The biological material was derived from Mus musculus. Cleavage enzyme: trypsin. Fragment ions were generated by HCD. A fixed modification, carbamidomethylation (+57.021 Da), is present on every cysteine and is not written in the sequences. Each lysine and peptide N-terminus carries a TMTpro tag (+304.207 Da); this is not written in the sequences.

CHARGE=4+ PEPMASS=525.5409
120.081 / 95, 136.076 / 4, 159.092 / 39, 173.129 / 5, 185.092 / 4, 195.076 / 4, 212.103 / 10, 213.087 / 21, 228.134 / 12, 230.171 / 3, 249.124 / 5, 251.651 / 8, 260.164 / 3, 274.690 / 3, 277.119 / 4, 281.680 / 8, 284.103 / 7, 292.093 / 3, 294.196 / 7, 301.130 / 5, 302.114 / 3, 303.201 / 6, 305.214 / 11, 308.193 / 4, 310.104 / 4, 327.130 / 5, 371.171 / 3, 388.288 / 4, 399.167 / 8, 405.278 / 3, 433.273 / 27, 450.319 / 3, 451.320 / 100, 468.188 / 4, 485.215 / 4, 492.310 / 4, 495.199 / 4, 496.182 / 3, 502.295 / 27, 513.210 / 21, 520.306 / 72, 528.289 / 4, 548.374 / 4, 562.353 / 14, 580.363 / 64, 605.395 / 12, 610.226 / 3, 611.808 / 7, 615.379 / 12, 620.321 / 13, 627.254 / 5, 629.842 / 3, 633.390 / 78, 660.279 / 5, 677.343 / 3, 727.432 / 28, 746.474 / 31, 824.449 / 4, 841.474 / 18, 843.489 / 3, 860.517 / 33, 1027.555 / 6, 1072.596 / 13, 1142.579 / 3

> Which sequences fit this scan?
  QSIINPDWNFEK (99%)

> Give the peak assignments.
F immonium 120.081
W immonium 159.092
internal-PD-CO 185.092
internal-NP 212.103
internal-PD 213.087
internal-IN 228.134
internal-FE-CO 249.124
internal-FE 277.119
y2-H2O 2+ 281.680
internal-WN 301.130
internal-DW 302.114
whole tag 305.214
internal-NPD 327.130
internal-PDW 399.167
a1 405.278
b1 433.273
y1 451.320
a2 492.310
b2-H2O 502.295
internal-NPDW 513.210
b2 520.306
y2-H2O 562.353
y2 580.363
a3 605.395
y7-NH3 2+ 611.808
b3-H2O 615.379
y7 2+ 620.321
b3 633.390
internal-PDWNF 660.279
y8 2+ 677.343
y3 727.432
b4 746.474
y4-NH3 824.449
y4 841.474
b5-NH3 843.489
b5 860.517
y5 1027.555
b7 1072.596
y6 1142.579

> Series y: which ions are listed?
y1, y2, y3, y4, y5, y6, y7 and y8.

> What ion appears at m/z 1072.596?
m/z 1072.596 is b7: the first 7 residues (QSIINPD), charge 1+.

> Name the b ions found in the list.
b1, b2, b3, b4, b5 and b7.